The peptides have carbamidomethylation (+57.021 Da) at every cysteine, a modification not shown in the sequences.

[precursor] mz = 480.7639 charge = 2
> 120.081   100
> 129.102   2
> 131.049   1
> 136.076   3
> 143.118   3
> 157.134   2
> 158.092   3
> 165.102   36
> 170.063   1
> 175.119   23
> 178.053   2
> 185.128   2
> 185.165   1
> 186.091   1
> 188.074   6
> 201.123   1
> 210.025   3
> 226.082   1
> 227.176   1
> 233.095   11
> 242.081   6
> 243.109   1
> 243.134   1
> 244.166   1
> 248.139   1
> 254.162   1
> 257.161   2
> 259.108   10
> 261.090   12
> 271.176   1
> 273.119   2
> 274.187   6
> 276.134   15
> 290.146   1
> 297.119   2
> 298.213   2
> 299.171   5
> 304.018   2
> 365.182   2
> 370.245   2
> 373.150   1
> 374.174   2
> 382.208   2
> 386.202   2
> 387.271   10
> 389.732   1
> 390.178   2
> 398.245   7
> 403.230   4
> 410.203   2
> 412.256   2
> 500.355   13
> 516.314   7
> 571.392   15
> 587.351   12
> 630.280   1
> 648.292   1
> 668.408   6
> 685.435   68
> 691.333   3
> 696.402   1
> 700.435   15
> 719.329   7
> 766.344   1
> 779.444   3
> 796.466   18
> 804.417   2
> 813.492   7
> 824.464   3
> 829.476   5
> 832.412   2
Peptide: MELAILDR
Probability: 99%
Lower-ranked matches: none
Calculated monoisotopic mass: 959.5110 Da
Precursor error: +2.3 ppm
Share of listed intensity explained: 20%
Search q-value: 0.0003
From protein: Cyclin-I2 (CCNI2, Q6ZMN8)
Protein positions: 235-242
Taxon: Homo sapiens
Observed mass: 959.513 Da
Order taken from the database: none
Peak assignments: y1-17 158.092; y1 175.119; a2 233.095; b2 261.090; y2-17 273.119; y2 290.146; b3 374.174; y3-17 386.202; y3 403.230; y4 516.314; y5 587.351; y6 700.435; y7 829.476
Looks chimeric with: FQNALLVR (2+, m/z 480.79): y2 274.187; b2 276.134; y3 387.271; b3 390.178; y4 500.355; y5 571.392; y6 685.435; y7 813.492

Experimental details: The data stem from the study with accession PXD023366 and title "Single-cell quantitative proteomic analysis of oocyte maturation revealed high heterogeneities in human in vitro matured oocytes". Source organism: Homo sapiens. Single-cell label-free proteomics compared human oocytes at the germinal vesicle (immature) stage with metaphase II oocytes matured in vitro or in vivo, to describe protein changes during maturation and heterogeneity of in vitro matured oocytes. Several oocytes were often taken from the same donor. Sample conditions: material: oocyte (single cell); time: metaphase II; treatment: in vivo maturation. The digestion used trypsin. MS instrument: Q Exactive HF | fragmentation: HCD.